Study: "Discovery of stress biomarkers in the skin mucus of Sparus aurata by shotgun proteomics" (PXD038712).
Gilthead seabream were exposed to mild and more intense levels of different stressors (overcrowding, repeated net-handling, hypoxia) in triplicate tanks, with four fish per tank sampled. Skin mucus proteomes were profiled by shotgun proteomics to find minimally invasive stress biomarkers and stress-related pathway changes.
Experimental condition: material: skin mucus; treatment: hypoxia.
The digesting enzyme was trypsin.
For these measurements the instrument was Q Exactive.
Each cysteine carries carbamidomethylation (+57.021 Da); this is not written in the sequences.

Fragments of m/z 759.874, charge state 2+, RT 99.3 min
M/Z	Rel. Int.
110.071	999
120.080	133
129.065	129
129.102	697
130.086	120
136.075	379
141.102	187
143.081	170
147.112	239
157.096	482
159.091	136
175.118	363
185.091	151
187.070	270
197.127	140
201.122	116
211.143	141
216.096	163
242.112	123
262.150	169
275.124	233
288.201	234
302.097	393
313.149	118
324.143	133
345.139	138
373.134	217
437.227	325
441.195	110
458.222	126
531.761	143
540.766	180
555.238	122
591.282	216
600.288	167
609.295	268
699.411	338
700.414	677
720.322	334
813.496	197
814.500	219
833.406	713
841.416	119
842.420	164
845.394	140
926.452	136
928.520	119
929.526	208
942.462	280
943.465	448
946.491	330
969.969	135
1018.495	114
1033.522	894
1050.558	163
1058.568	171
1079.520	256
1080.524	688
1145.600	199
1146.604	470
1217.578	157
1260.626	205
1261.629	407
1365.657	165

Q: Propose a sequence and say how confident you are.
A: GEDALSILENSQSR (confidence 99%)

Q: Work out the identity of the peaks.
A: y1 at 175.118, b2 at 187.070, y2 at 262.150, b3 at 302.097, a4 at 345.139, b4 at 373.134, b6-H2O at 555.238, y5 at 591.282, y6 at 720.322, y7 at 833.406, y8 at 946.491, y9 at 1033.522, y10 at 1146.604

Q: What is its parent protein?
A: CDK5 regulatory subunit associated protein 3 (CDK5RAP3, A0A671WQT3), residues 326 to 339.

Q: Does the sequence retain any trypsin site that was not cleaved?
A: Missed sites: 0.

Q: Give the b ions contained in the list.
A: b2, b3 and b4.